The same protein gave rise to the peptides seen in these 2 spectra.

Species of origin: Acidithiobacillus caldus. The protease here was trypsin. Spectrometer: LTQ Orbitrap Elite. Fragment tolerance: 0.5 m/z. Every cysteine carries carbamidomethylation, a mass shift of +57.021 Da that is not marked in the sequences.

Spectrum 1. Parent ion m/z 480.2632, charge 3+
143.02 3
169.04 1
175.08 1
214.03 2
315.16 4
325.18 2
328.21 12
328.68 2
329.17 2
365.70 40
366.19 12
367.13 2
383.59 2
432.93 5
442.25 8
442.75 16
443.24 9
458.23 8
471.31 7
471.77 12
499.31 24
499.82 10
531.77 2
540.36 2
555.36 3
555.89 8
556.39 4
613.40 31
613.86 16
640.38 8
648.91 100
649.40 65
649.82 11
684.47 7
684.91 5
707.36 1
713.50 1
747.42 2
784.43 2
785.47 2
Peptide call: AAADLLNDPQVRR
Reliability: 0.99
Assignments: y11(2+) at 648.91; y10(2+) at 613.40; y8(2+) at 499.31; y7(2+) at 442.75; y5(2+) at 328.21; y9(2+) at 555.89; b5 at 442.25; y12(2+) at 684.47; b2 at 143.02; b6 at 555.36; y4-H2O at 540.36; b8 at 784.43

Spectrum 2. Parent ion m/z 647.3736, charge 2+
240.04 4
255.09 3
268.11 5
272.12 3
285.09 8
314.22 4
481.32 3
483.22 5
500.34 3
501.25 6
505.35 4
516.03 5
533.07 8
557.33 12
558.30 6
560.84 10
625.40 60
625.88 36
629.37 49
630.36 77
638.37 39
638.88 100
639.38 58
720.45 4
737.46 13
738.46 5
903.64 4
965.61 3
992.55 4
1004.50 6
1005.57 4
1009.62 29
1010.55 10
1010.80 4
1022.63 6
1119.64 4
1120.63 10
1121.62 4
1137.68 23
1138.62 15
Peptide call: RQPVQKPSTPR
Reliability: 0.99
Assignments: prec-H2O(2+) at 638.37; y9 at 1009.62; y10 at 1137.68; y10 iso1 at 1138.62; b6 at 737.46; y5 at 557.33; y9 iso1 at 1010.55; y10-NH3 at 1120.63; b2 at 285.09; b9 at 1022.63; b9-H2O at 1004.50; y5 iso1 at 558.30; b6 iso1 at 738.46; b2-NH3 at 268.11; y10-NH3 iso1 at 1121.62; b6-NH3 at 720.45; y9(2+) at 505.35; b8-H2O at 903.64; y9-NH3 at 992.55; y2-NH3 at 255.09; y2 at 272.12; b4 at 481.32

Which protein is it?
Probable inorganic carbon transporter subunit DabA (dabA, A0A1E7YT73).

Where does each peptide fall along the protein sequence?
RQPVQKPSTPR (312-322), AAADLLNDPQVRR (526-538).

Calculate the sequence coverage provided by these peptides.
They cover 3% of the protein, 24 of its 801 residues.